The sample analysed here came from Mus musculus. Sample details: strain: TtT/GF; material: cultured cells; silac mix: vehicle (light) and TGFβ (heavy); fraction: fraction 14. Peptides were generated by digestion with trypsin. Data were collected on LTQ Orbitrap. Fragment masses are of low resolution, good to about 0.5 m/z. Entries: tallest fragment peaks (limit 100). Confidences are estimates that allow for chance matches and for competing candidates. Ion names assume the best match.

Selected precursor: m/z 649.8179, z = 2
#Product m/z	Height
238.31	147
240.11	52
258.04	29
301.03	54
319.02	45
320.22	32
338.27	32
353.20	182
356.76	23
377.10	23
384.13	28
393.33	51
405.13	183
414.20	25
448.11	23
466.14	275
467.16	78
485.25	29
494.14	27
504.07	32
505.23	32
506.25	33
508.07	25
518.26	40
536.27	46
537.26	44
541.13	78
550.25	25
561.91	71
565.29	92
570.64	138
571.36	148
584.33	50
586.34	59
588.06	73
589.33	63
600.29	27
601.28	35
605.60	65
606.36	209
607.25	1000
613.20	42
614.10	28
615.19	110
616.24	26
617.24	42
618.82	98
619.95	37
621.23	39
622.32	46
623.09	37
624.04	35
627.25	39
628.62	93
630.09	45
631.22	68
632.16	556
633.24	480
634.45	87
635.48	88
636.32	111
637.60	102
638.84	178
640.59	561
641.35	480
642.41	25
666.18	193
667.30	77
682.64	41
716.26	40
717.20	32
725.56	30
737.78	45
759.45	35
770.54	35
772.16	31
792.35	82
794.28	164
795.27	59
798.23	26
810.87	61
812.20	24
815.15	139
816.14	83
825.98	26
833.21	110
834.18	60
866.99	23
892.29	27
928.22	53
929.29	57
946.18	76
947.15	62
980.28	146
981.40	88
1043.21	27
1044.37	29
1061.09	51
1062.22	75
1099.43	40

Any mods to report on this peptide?
Yes, it bears carbamidomethylation on C3 and a heavy SILAC label on R11.

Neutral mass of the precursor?
1297.621 Da, obtained as 2 × (m/z − 1.00728).

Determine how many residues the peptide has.
Length: 11 residues.

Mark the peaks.
mz,ion
353.20,y3
466.14,y4
565.29,y5
666.18,y6
794.28,y7
980.28,y8
570.64,y9 2+
319.02,b3
833.21,b7
946.18,b8
448.11,y4-H2O
301.03,b3-H2O
615.19,b5-H2O
716.26,b6-H2O
815.15,b7-H2O
928.22,b8-H2O
929.29,b8-NH3
1044.37,b9-NH3
640.59,precursor-H2O 2+
467.16,y4 13C
667.30,y6 13C
795.27,y7 13C
816.14,b7-H2O 13C
834.18,b7 13C
981.40,y8 13C

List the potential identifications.
1) GTC(cam)WQTVIDGR(+6)	99%

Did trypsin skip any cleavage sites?
No site was missed.

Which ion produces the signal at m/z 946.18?
At m/z 946.18 the ion is b8, which denotes the first 8 residues (GTCWQTVI), charge 1+.